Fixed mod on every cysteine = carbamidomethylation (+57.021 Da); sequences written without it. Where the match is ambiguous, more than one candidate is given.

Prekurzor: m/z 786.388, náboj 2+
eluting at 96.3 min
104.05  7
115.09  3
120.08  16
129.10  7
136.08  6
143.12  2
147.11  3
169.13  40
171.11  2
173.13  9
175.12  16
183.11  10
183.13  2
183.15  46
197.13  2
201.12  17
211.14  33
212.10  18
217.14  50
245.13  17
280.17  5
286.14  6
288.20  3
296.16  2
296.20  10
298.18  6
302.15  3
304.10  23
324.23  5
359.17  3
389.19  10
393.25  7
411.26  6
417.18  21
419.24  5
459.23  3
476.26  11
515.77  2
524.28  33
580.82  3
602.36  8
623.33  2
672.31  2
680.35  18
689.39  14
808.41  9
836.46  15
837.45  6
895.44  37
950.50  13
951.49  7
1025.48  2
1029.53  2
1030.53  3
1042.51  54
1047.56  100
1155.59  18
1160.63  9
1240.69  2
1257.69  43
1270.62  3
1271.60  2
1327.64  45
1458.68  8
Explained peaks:
175.12,y1
419.24,y3
476.26,y4
623.33,y5
680.35,y6
808.41,y7
895.44,y8
1042.51,y9
1155.59,y10
1270.62,y11
1327.64,y12
1458.68,y13
245.13,b2
302.15,b3
417.18,b4
459.23,y4-NH3
1025.48,y9-NH3
217.14,a2
389.19,a4
286.14,int. GDI
304.10,int. MGD
359.17,int. GFGP
104.05,Imm-M
120.08,Imm-F
Sequences that fit:
  IMGDIFSQGFGPFR [99%]
Mods: none; Backbone bonds with an ion: 12 of 13; Source protein: Urocanate hydratase (UROC1, Q96N76); Organism: Homo sapiens

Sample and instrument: Source organism: Homo sapiens. Experimental condition: material: liver tissue; method: LC-MS/MS, Q Exactive HF. Peptide fragmentation: HCD.